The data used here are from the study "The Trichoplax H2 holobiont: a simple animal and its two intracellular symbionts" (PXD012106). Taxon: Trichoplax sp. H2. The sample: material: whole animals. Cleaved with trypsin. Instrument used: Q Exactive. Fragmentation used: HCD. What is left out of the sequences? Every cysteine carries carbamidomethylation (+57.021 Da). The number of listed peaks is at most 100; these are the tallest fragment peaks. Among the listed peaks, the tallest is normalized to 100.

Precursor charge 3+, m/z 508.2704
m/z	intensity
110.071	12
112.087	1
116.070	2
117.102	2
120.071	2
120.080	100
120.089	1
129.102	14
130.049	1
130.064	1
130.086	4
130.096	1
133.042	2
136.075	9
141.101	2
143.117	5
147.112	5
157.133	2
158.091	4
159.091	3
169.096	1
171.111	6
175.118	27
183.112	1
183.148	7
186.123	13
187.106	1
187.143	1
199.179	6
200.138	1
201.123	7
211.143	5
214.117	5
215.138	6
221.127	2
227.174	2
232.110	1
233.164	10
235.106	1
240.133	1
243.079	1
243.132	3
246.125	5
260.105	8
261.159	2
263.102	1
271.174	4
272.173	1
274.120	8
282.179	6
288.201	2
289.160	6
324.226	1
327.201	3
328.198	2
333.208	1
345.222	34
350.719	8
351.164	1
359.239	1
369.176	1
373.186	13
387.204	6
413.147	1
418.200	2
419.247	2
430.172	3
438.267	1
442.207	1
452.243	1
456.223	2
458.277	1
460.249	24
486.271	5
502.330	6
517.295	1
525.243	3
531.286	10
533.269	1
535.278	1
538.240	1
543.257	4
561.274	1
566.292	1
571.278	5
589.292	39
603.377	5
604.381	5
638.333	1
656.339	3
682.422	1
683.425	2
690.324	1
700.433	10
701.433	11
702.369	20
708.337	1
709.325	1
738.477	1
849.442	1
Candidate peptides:
1) VCLISTFLEDGIR - 99%
Formula: C67H111N17O21S
Intensity explained: 63%
Cleavages seen: 10 of 12
Source protein: Surfeit locus protein 4 (TRIADDRAFT_20615, B3RPE1)
Position in protein: 37-49
Observed mass: 1521.789 Da
Residues the ladder does not order: V1-C2, S5-T6
Explained peaks: 112.09 = R-NH3 immonium, 120.08 = F immonium, 133.04 = C(cam) immonium, 143.12 = internal GI-CO, 158.09 = y1-NH3, 171.11 = internal GI, 175.12 = y1, 183.11 = internal IS-H2O, 199.18 = internal LI-CO, 201.12 = internal IS, 215.14 = internal LE-CO, 227.17 = internal LI, 232.11 = a2, 233.16 = internal FL-CO, 243.13 = internal LE, 246.13 = internal CL-CO, 260.11 = b2, 261.16 = internal FL, 271.17 = y2-NH3, 274.12 = internal CL, 288.20 = y2, 328.20 = y3-NH3, 345.22 = y3, 373.19 = b3, 387.20 = internal CLI, 458.28 = a4, 460.25 = y4, 486.27 = b4, 571.28 = y5-H2O, 589.29 = y5, 656.34 = b6-H2O, 702.37 = y6, 849.44 = y7